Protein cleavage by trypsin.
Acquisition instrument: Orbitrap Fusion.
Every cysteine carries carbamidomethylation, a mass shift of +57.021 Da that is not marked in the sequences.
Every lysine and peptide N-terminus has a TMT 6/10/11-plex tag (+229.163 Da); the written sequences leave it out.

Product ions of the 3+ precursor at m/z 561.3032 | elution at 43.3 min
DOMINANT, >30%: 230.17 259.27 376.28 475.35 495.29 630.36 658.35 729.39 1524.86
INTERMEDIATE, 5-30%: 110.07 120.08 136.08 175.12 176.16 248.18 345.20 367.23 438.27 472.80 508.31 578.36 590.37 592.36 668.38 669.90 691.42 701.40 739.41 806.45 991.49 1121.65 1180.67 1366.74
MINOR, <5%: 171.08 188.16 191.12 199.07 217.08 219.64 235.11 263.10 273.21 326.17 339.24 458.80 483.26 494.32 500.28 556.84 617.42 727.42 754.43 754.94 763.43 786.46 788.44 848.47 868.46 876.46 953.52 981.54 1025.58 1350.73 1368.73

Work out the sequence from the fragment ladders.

A precursor at m/z 561.3032 with charge 3+ means a neutral mass of 1680.888 Da.

With water plus a proton (19.018) as the starting point, the y ladder from the C-terminus reads:
y1 376.28: +357.26 = K(+229.16)
y2 475.35: +99.07 = V
y3 590.37: +115.02 = D
y4 691.42: +101.05 = T
y5 806.45: +115.03 = D
y6 953.52: +147.07 = F
The whole peptide (MH+) lies 728.38 above the last y ion, matching a stretch of undetermined residues

b ladder as read from the N-terminus, with a proton (1.007) as the base:
b1 367.23: +366.22 = H with the terminal +229.16
b2 438.27: +71.04 = A
b3 495.29: +57.02 = G
b4 658.35: +163.06 = Y
b5 729.39: +71.04 = A
b6 876.46: +147.07 = F
b7 991.49: +115.03 = D

Answer: the peptide is HAGYAFDTDVK, with calculated mass 1680.888 Da.

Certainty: 99%
Peak identities:
y1 376.28
y2 475.35
y3 590.37
y4 691.42
y5 806.45
y6 953.52
b1 367.23
b2 438.27
b2^2 219.64
b3 495.29
b4 658.35
b5 729.39
b6 876.46
b7 991.49
y5-H2O 788.44
a1 339.24
a4 630.36
a5 701.40
a6 848.47
internal-DT-H2O 199.07
internal-DT 217.08
internal-YA 235.11
internal-FD 263.10
imm. H 110.07
imm. F 120.08
imm. Y 136.08
intact tag 230.17